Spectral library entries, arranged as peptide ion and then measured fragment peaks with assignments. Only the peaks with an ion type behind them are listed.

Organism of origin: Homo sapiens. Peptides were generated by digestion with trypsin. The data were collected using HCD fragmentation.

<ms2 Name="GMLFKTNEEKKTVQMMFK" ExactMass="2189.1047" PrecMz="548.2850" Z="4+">
<data>
  <pt mz="129.10" abundance="999" ion="y1-H2O"/>
  <pt mz="161.07" abundance="557" ion="a2"/>
  <pt mz="189.07" abundance="425" ion="b2"/>
  <pt mz="120.08" abundance="252" ion="F immonium"/>
  <pt mz="276.17" abundance="179" ion="y2-H2O"/>
  <pt mz="668.02" abundance="176" ion="y16+++"/>
  <pt mz="147.11" abundance="166" ion="y1"/>
  <pt mz="294.18" abundance="135" ion="y2"/>
  <pt mz="130.09" abundance="119" ion="y1-NH3"/>
  <pt mz="807.41" abundance="117" ion="y13++"/>
  <pt mz="302.15" abundance="115" ion="b3"/>
  <pt mz="630.32" abundance="115" ion="y15+++"/>
  <pt mz="884.44" abundance="115" ion="y7"/>
  <pt mz="556.26" abundance="95" ion="y4"/>
  <pt mz="871.45" abundance="74" ion="y14++"/>
  <pt mz="570.82" abundance="61" ion="y9++"/>
  <pt mz="425.23" abundance="60" ion="y3"/>
  <pt mz="581.31" abundance="35" ion="y14+++"/>
  <pt mz="798.90" abundance="32" ion="y13-NH3++"/>
  <pt mz="1012.52" abundance="29" ion="y8"/>
  <pt mz="798.40" abundance="28" ion="y13-H2O++"/>
  <pt mz="699.87" abundance="28" ion="y11++"/>
</data>
</ms2>
Match confidence: 99%